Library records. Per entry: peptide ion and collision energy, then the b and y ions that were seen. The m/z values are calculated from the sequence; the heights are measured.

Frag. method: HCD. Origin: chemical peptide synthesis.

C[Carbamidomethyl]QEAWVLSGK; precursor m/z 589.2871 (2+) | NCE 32
147.113 15 y1
204.134 37 y2
289.096 66 b2
291.166 100 y3
404.250 84 y4
418.139 35 b3
489.176 17 b4
503.319 51 y5
675.255 8 b5
689.398 46 y6
760.435 47 y7
774.324 6 b6
887.408 1 b7
889.478 66 y8
1017.536 5 y9

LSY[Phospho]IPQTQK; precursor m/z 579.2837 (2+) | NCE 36
147.113 6 y1
201.123 10 b2
275.171 5 y2
301.169 1 y5^2
376.219 32 y3
444.153 39 b3
504.278 5 y4
557.237 5 b4
601.330 100 y5
714.414 11 y6
957.444 6 y7
1044.476 9 y8

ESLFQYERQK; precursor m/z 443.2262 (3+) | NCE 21
217.082 1 b2
280.661 2 y4^2
362.193 20 y5^2
426.222 47 y6^2
499.756 100 y7^2
556.298 21 y8^2
599.814 5 y9^2
723.378 2 y5

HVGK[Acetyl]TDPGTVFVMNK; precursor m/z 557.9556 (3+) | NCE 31
147.113 23 y1
232.634 5 b4^2
237.135 32 b2
261.156 19 y2
340.672 11 b6^2
392.196 27 y3
464.262 25 b4
468.233 4 b9^2
491.265 27 y4
496.765 21 y9^2
517.767 3 b10^2
565.309 6 b5
638.333 60 y5
680.336 100 b6
737.401 24 y6
834.410 15 b8
838.449 15 y7
895.471 22 y8
935.458 15 b9
992.523 22 y9
1034.526 5 b10
1181.595 5 b11

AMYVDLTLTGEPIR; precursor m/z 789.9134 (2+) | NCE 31
175.119 15 y1
203.085 39 b2
366.148 46 b3
385.256 40 y3
465.217 5 b4
514.298 7 y4
571.320 42 y5
580.244 6 b5
672.367 58 y6
693.328 3 b6
785.452 48 y7
794.375 2 b7
886.499 83 y8
999.583 39 y9
1008.507 5 b9
1114.610 100 y10
1213.679 40 y11
1376.742 23 y12

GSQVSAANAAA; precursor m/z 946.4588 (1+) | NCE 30
273.119 70 b3
372.188 57 b4
459.220 16 b5
530.257 54 b6
601.294 67 b7
715.337 22 b8
786.374 100 b9
857.411 35 b10

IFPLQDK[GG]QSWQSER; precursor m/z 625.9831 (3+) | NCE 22
261.160 15 b2
391.194 2 y3
519.252 3 y4
639.297 1 y9^2
703.326 3 y10^2
705.331 2 y5
759.868 2 y11^2
792.363 3 y6
808.395 100 y12^2
881.929 5 y13^2